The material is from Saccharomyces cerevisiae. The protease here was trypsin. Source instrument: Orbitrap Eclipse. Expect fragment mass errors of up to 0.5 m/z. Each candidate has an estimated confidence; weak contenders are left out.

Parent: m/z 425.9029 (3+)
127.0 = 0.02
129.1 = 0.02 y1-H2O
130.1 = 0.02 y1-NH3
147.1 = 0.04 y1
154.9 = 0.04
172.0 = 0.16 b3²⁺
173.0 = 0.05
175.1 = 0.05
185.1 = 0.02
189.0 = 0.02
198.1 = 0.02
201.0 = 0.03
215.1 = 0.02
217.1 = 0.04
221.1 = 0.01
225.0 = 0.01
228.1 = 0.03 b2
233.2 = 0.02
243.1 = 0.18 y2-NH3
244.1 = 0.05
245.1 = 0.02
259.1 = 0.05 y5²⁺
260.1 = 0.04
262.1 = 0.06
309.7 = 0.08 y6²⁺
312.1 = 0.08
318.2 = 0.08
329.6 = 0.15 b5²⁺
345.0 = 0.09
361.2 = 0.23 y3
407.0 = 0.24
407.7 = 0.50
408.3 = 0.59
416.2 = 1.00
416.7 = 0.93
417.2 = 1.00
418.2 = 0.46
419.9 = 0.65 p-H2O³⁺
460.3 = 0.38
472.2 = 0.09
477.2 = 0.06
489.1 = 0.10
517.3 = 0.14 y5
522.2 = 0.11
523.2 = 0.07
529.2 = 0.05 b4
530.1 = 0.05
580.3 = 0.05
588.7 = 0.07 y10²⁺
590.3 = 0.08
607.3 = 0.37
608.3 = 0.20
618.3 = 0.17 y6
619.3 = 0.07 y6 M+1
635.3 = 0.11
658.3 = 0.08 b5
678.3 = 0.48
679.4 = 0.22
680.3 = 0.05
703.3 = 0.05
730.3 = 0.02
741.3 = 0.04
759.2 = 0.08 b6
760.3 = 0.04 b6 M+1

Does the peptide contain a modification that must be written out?
No, none to report.

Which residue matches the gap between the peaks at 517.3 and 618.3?
The residue matching the gap of 101.0 is threonine (T), residue mass 101.0.

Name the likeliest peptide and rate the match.
VKDWETVGTLK
Confidence in the match: 99%
Other possibilities: -

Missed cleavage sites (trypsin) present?
n = 1; after K2.